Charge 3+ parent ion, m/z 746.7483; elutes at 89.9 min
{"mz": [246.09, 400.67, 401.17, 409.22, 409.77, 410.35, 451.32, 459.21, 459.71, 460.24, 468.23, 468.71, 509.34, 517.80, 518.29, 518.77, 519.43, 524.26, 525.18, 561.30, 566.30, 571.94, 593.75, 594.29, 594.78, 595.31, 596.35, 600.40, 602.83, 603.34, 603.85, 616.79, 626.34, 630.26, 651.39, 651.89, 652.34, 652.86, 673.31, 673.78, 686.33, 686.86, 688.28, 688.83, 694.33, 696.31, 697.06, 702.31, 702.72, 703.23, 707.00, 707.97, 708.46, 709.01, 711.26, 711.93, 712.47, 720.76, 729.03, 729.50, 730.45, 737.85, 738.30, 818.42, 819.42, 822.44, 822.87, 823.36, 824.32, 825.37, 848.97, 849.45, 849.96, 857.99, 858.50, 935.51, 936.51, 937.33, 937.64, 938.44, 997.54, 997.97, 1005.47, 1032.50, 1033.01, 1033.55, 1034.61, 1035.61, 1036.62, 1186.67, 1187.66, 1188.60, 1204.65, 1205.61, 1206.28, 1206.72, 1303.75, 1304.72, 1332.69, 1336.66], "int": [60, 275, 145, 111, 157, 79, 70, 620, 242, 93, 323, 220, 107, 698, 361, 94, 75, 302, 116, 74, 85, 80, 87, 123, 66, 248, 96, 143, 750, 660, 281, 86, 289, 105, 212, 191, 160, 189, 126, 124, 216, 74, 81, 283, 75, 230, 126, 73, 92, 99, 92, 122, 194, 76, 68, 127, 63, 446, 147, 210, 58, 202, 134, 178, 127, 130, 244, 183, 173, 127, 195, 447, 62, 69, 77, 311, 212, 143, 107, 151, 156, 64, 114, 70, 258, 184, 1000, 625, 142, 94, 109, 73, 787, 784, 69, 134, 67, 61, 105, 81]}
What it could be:
* [+304.2071]-TLETSVVPGLLQTADYAR [confident]
Mods: a TMTpro tag on the N-terminus | Precursor mass error: +0.1 ppm | Backbone bonds with an ion: 9 of 17 | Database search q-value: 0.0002 | Protein's organism: Streptomyces formicae | Observed mass: 2237.223 Da | Order not shown by the fragments: T1-V6, P8-L10, A17-R18
Assignments:
246.09,y2
409.22,y3
524.26,y4
525.18,y4 M+1
595.31,y5
596.35,y5 M+1
602.83,y11^2
651.39,b10^2
696.31,y6
707.97,b11^2
818.42,b5-18
822.44,b13^2
848.97,b14-18^2
857.99,b14^2
935.51,b6
936.51,b6 M+1
997.54,b16^2
1033.55,y9-17
1034.61,b7
1035.61,b7 M+1
1186.67,y11-18
1187.66,y11-17
1204.65,y11
1303.75,y12
1304.72,y12 M+1

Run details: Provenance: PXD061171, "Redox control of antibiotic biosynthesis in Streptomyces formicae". The sample material stems from Streptomyces formicae. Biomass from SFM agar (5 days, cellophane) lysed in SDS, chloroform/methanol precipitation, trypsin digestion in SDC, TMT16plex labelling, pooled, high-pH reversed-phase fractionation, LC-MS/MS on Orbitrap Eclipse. Sample conditions: material: whole-cell biomass; medium: SFM agar; time: 5 days growth. Proteins were digested with trypsin. Fragmentation: CID; instrument: Orbitrap Eclipse. Low-resolution MS/MS; allow 0.5 m/z on fragment masses.